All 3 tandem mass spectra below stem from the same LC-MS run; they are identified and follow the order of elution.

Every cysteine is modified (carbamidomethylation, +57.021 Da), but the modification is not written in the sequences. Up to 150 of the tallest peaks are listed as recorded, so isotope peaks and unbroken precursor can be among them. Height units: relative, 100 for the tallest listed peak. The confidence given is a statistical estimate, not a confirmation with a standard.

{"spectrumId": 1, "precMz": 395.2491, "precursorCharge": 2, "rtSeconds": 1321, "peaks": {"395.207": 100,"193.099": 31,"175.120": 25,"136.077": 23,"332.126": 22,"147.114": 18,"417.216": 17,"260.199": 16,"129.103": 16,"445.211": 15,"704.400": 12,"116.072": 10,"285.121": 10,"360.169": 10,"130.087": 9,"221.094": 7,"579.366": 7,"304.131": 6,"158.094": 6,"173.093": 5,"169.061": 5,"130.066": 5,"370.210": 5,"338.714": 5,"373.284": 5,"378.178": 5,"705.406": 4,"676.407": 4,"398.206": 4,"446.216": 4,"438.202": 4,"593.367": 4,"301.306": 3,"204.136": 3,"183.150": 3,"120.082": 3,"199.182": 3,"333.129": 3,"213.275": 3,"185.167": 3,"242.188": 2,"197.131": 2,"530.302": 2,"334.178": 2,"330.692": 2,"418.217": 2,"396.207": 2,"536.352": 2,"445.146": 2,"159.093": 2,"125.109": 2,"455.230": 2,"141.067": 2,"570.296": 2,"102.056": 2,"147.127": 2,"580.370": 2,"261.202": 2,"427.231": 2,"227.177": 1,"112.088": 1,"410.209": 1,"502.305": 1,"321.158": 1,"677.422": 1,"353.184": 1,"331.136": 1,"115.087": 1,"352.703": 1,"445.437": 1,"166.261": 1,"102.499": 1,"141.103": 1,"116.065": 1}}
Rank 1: IT[Dehydrated]GYIIK, fairly confident, 90%
Modifications: dehydration on T2
Mass error: +5.1 ppm
Taxon: Homo sapiens
Stretches of unproven order: none
What each peak is:
y1+	147.11
y2+	260.20
y3+	373.28
y4+	536.35
y5+	593.37
y6+	676.41
b2+	197.13
b4+	417.22
b5+	530.30
y1-H2O+	129.10
y1-NH3+	130.09
y2-H2O+	242.19
a5+	502.31
internal T[Dehydrated]GY	304.13
internal GYI	334.18
imm Y	136.08
y2+ 13C	261.20
b4+ 13C	418.22

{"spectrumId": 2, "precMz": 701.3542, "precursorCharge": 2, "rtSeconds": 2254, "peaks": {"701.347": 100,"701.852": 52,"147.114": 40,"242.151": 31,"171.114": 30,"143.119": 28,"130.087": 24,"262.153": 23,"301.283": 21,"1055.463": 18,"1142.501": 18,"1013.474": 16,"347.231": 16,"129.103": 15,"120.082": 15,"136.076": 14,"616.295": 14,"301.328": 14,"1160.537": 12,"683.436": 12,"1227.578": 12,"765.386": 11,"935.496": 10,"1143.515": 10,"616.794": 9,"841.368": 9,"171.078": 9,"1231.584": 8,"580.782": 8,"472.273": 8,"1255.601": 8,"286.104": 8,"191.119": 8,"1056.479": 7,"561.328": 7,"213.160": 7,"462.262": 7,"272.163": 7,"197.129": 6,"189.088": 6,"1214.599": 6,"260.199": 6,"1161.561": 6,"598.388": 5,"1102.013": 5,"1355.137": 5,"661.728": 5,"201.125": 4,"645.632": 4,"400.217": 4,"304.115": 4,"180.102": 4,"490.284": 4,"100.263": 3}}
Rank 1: GLAFTDVDVDSIK, carrying a sodium ion in place of a proton (+21.982 Da) at an undetermined site, fairly confident, 90%
Taxon: Homo sapiens
What each peak is:
y1+	147.11
y2+	260.20
y3+	347.23
y4+	462.26
y5+	561.33
y9+	1013.47
y10+	1160.54
y10++	580.78
y11+	1231.58
y11++	616.30
b2+	171.11
b3+	242.15
b8+	841.37
b10+	1055.46
b11+	1142.50
b12+	1255.60
y1-H2O+	129.10
y1-NH3+	130.09
a2+	143.12
precursor++	701.35
internal SI	201.13
imm F	120.08
y11++ 13C	616.79
precursor++ 13C	701.85

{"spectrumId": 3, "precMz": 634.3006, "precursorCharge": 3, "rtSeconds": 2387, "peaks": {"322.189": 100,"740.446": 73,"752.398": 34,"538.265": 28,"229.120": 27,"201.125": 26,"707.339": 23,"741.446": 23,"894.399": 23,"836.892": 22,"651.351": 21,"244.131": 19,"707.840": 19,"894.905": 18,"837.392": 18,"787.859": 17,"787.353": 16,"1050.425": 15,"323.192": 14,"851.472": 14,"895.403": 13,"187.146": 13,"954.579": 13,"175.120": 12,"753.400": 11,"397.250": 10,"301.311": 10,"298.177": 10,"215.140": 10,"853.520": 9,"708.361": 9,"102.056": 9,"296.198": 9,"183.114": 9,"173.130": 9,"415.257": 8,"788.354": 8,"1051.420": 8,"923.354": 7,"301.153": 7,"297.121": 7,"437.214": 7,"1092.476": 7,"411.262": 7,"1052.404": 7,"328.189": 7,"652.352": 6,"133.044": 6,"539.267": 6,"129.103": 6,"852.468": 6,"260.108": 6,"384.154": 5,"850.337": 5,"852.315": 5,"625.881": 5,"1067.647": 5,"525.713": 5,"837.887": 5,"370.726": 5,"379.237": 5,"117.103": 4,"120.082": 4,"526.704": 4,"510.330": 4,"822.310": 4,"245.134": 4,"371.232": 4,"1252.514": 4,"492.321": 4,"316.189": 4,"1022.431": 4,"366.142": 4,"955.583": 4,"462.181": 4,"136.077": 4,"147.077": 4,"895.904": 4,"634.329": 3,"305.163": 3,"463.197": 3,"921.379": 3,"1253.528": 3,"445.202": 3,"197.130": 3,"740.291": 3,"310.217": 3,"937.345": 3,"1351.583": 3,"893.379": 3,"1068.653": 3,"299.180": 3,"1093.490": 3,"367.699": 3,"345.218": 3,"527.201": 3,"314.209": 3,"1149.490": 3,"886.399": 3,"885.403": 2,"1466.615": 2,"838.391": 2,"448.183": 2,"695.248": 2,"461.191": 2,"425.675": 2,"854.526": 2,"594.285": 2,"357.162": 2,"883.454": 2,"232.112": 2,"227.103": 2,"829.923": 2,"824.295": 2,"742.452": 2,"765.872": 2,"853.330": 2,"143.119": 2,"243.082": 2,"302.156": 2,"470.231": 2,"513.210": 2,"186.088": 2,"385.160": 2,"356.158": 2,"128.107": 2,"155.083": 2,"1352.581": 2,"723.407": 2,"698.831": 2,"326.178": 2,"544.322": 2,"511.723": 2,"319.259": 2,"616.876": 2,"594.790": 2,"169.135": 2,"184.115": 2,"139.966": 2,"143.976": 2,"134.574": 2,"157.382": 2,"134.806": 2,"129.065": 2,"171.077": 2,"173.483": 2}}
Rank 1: IDVCPENAEVTLTDFR + a sodium ion in place of a proton (+21.982 Da) (site open), fairly confident, 90%
What each peak is:
y1+	175.12
y2+	322.19
y3+	437.21
y4+	538.27
y5+	651.35
y5++	326.18
y6+	752.40
y7+	851.47
y12++	707.34
y13++	787.35
y14++	836.89
y15++	894.40
b2+	229.12
b3+	328.19
b7+	850.34
b8+	921.38
b9+	1050.43
b10+	1149.49
y2-NH3+	305.16
y6-H2O++	367.70
y12-NH3++	698.83
y15-H2O++	885.40
a2+	201.13
a8+	893.38
a9+	1022.43
internal NA	186.09
internal TL-CO	187.15
internal TL-H2O	197.13
internal TL	215.14
internal VC-CO	232.11
internal VC	260.11
internal VTL-H2O	296.20
internal TLT-H2O	298.18
internal VTL	314.21
internal TLT	316.19
internal VCP	357.16
internal VTLT	415.26
imm E	102.06
imm F	120.08
imm C(cam)	133.04
internal TLT-H2O 13C	299.18
y2+ 13C	323.19
y4+ 13C	539.27
y5+ 13C	652.35
y12++ 13C	707.84
y6+ 13C	753.40
y13++ 13C	787.86
y13++ 13C2	788.35
y14++ 13C	837.39
y14++ 13C2	837.89
y14++ 13C3	838.39
y7+ 13C	852.47
y15++ 13C	894.91
y15++ 13C2	895.40
y15++ 13C3	895.90
b9+ 13C	1051.42

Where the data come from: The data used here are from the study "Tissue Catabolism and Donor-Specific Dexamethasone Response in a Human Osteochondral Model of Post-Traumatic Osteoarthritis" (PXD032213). Sample organism: Homo sapiens. Sample details: material: explant culture medium; clinical group: normal (Collins grade 0-1); treatment: mechanical injury + TNF-alpha/IL-6/sIL-6R; dose: 60% strain impact; 25 ng/mL TNF-alpha + 50 ng/mL IL-6 + 250 ng/mL sIL-6R; time: pooled medium days 3-21; medium: low-glucose phenol red-free DMEM. Cleaved with trypsin. Spectra were acquired by HCD fragmentation; the instrument was Q Exactive HF-X.